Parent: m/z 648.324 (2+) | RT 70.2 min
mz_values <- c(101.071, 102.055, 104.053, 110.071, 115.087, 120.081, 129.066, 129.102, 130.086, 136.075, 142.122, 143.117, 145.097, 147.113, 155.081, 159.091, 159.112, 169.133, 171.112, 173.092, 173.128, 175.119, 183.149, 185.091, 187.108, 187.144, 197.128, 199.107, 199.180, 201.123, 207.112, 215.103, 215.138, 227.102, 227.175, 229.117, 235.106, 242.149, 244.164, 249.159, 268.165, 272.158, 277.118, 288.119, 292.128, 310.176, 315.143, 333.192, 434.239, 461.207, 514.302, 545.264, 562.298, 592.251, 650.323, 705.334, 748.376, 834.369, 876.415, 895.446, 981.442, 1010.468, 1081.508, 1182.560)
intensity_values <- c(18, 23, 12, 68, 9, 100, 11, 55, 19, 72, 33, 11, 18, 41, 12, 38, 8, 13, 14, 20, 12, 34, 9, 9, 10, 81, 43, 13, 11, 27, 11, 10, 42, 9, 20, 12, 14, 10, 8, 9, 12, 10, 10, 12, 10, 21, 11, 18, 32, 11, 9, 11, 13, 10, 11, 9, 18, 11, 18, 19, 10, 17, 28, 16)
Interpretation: ITADFWQTWK (99%)
Modified residues: none | Explained intensity: 51% | Backbone bonds with an ion: 9 of 9 | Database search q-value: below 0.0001 | Protein match: Pre-mRNA-splicing factor syf1 homolog (fand, A1Z9G2) | Precursor neutral mass: 1294.633 Da | Stretches of unproven order: none
What each peak is:
imm. Q 101.071
imm. F 120.081
y1-H2O 129.102
y1-NH3 130.086
int TA-CO 145.097
y1 147.113
int TA-H2O 155.081
imm. W 159.091
int TA 173.092
a2 187.144
b2-H2O 197.128
b2 215.138
b3-H2O 268.165
int TAD 288.119
int WQ 315.143
y2 333.192
y3 434.239
y4 562.298
y5 748.376
y6 895.446
y7 1010.468
y8 1081.508
y9 1182.560

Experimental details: This one is from Drosophila melanogaster. The digest was prepared with trypsin. Acquisition: HCD on Q Exactive.